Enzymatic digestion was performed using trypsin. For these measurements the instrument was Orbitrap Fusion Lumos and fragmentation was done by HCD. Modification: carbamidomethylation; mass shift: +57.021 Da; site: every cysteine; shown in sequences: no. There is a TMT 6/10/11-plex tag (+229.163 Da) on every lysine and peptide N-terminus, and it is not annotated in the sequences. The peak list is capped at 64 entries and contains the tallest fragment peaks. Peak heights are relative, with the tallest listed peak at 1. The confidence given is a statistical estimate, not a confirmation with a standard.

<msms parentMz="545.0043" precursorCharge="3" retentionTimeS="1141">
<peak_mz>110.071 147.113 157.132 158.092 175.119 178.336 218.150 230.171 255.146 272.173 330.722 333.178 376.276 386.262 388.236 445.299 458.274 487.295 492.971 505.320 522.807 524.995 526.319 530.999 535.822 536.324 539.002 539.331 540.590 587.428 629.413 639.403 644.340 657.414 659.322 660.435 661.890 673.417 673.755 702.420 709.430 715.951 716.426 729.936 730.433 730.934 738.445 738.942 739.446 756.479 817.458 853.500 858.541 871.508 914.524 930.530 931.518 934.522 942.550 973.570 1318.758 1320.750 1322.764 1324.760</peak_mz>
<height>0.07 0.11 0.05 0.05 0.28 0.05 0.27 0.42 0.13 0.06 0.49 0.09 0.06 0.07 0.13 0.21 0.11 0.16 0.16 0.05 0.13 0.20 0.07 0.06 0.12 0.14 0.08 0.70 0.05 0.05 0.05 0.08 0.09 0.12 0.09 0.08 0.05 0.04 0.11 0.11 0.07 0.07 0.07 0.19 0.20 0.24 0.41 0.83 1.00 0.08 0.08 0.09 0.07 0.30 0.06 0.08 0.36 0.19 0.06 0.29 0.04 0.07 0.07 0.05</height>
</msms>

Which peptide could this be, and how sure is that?
KAAEDQKR
Estimated confidence: high, 98%

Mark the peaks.
539.331 precursor-17^3
330.722 y3^2
230.171 tag ion
973.570 b5
175.119 y1
487.295 b5^2
388.236 y4^2
539.002 precursor-18^3
660.435 y3
858.541 b4
587.428 b1
158.092 y1-17

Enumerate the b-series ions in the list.
b1, b4 and b5.